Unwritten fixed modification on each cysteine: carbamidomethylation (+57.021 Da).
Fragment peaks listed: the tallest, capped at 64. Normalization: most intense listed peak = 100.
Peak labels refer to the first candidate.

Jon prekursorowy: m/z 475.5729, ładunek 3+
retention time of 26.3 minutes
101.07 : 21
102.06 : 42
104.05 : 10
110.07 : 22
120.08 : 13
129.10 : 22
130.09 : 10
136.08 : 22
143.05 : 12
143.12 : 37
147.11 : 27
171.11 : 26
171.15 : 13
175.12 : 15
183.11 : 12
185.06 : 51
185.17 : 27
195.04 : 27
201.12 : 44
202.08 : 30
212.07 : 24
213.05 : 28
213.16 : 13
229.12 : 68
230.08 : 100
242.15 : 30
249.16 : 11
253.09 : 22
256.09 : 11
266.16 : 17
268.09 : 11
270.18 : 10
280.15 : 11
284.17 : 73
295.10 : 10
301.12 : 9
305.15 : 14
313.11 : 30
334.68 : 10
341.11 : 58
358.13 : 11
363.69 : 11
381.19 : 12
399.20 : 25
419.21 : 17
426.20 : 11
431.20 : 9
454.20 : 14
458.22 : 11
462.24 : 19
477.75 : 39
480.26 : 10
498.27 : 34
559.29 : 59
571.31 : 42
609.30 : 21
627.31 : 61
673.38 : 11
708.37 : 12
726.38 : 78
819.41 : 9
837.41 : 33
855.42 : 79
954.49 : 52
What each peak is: 147.11 -> y1 +K, 284.17 -> y2 +H, 399.20 -> y3 +D, 498.27 -> y4 +V, 627.31 -> y5 +E, 726.38 -> y6 +V, 363.69 -> y6++, 855.42 -> y7 +E, 954.49 -> y8 +V, 477.75 -> y8++, 230.08 -> b2 +DN, 301.12 -> b3 +A, 358.13 -> b4 +G, 129.10 -> y1-H2O, 130.09 -> y1-NH3, 266.16 -> y2-H2O, 381.19 -> y3-H2O, 480.26 -> y4-H2O, 609.30 -> y5-H2O, 305.15 -> y5-H2O++, 708.37 -> y6-H2O, 837.41 -> y7-H2O, 419.21 -> y7-H2O++, 212.07 -> b2-H2O, 213.05 -> b2-NH3, 341.11 -> b4-NH3, 454.20 -> b5-NH3, 202.08 -> a2, 143.12 -> internal GI-CO, 171.11 -> internal GI, 185.17 -> internal IV-CO, 201.12 -> internal VE-CO, 213.16 -> internal IV, 229.12 -> internal VE, 242.15 -> internal AGI, 253.09 -> internal DH, 270.18 -> internal GIV, 102.06 -> Imm-E, 110.07 -> Imm-H
Best hit: DNAGIVEVEVDHK (confidence 0.99)
Modifications: none; Protein's organism: Photorhabdus laumondii; Precursor neutral mass: 1423.697 Da; Residues whose order the peaks leave open: D1-N2

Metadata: Sample organism: Photorhabdus laumondii. Cell pellets lysed in deoxycholate buffer, reduced with TCEP, alkylated with chloroacetamide, trypsin digested, desalted on C18 spin columns; nanoLC C18 30 min gradient on Q Exactive Plus, label-free quantification. Digestion of the proteins employed trypsin.